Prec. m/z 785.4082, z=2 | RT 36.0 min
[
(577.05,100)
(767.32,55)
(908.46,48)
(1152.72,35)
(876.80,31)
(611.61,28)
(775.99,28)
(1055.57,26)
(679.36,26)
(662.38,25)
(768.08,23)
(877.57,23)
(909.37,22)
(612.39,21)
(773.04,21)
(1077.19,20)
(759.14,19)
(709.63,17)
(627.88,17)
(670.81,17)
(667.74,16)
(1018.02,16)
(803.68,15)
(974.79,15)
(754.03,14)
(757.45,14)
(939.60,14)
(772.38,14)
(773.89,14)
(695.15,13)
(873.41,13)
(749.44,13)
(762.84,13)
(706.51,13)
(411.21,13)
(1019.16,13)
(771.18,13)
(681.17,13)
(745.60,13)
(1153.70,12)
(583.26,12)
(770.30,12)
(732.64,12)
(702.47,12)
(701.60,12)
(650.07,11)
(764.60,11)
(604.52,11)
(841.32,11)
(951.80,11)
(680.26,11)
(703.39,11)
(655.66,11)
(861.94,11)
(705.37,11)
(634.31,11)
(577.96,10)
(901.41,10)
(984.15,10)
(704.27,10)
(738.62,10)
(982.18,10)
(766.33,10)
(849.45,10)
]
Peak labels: 583.26 [y5], 908.46 [y8 +PLD], 1055.57 [y9 +F], 662.38 [b6], 634.31 [a6], 909.37 [y8 isotope]
Shortlist:
1. AGLC[+57.0215]LFPLDEVHAK (90%)
Molecular formula: C71H112N18O20S
Calculated mass: 1568.8021 Da
Mass error: -0.2 ppm
Measured neutral mass: 1568.802 Da
Order taken from the database: A1-L5, P7-D9, E10-K14

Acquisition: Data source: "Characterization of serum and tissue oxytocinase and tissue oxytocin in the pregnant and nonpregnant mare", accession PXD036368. Material from Equus caballus was analysed. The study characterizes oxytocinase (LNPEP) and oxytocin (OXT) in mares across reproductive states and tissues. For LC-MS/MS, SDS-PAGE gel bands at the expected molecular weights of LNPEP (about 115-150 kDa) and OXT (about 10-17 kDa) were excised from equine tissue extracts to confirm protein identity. The proteins had been digested by trypsin. Measurements were performed with Orbitrap Fusion as the instrument. Fragment m/z values are accurate only to about 0.5.